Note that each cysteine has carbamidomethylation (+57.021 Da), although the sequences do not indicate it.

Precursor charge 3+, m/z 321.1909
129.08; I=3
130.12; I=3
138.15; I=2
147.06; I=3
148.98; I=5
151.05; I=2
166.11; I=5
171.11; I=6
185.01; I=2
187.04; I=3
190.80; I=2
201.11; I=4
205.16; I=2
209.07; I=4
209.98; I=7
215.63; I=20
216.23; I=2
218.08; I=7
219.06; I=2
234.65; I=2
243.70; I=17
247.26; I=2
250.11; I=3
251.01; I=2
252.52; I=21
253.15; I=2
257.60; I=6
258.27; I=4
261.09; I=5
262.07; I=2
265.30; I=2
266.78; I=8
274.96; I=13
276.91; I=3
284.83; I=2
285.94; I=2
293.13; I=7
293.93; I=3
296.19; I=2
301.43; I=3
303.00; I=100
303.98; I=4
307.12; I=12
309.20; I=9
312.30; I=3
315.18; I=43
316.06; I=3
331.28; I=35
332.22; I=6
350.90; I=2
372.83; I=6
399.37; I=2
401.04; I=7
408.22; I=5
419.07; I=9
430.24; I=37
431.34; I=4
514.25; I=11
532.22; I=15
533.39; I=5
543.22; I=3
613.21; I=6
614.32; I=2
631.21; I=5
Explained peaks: y_1+ = 147.06; y_2+ = 218.08; y_3+ = 331.28; y_4+ = 430.24; y_4++ = 215.63; b_2+ = 274.96; b_4+ = 419.07; b_5+ = 532.22; b_5++ = 266.78; b_6+ = 631.21; b_5-H2O+ = 514.25; p-H2O+++ = 315.18; y_4+ 13C = 431.34; b_5+ 13C = 533.39
Sequence: HHGSIVIAK
Match probability: 0.99
Elemental formula: C43H72N14O11
Monoisotopic mass: 960.5505 Da
Backbone bonds with an ion: 6 of 8
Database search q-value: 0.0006
From protein: Dynein axonemal assembly factor 9 (Dnaaf9, Q7TT23)
Organism: Mus musculus
Observed mass: 960.551 Da
Residues whose order the peaks leave open: G3-S4

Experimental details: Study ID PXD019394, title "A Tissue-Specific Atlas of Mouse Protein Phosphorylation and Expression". Sampled organism(s): Mus musculus. Sample details: run type: fraction series; material: testis; extract: phosphopeptides, SCX-IMAC enrichment; fraction: 3. The peptides result from digestion with trypsin. Instrument used: LTQ Orbitrap. Fragmentation used: CID. The fragment scans are low resolution (about ±0.5 m/z).